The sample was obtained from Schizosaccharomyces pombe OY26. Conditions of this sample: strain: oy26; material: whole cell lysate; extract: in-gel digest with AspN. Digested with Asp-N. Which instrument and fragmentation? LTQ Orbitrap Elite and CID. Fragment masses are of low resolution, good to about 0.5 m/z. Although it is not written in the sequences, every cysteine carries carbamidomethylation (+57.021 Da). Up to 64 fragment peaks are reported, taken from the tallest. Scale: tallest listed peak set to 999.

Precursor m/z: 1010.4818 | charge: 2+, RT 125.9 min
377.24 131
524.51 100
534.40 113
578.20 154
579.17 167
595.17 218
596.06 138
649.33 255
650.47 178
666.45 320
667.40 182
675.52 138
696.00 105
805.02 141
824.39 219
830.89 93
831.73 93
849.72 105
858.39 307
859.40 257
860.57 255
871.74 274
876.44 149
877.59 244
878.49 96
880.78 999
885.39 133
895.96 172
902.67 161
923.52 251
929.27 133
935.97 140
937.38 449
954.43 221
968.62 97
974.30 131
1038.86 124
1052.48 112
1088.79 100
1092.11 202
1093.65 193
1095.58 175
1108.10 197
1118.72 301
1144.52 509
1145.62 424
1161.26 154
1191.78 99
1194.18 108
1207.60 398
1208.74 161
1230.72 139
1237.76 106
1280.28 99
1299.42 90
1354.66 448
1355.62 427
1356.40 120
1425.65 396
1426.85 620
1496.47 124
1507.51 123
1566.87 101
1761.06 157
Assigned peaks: 377.24 (b3) | 578.20 (b5-NH3) | 595.17 (b5) | 649.33 (b6-NH3) | 666.45 (b6) | 667.40 (b6 isotope) | 858.39 (b8-H2O) | 876.44 (b8) | 1144.52 (y10) | 1145.62 (y10 isotope) | 1354.66 (y12) | 1355.62 (y12 isotope) | 1425.65 (y13)
Rank 1: DNFFAAPLPSEQAEELIE (high)
PTMs: none
Chemical formula: C91H134N20O32
Share of listed intensity explained: 29%
Bond coverage: 4 of 17
Protein's organism: Schizosaccharomyces pombe
Measured neutral mass: 2018.949 Da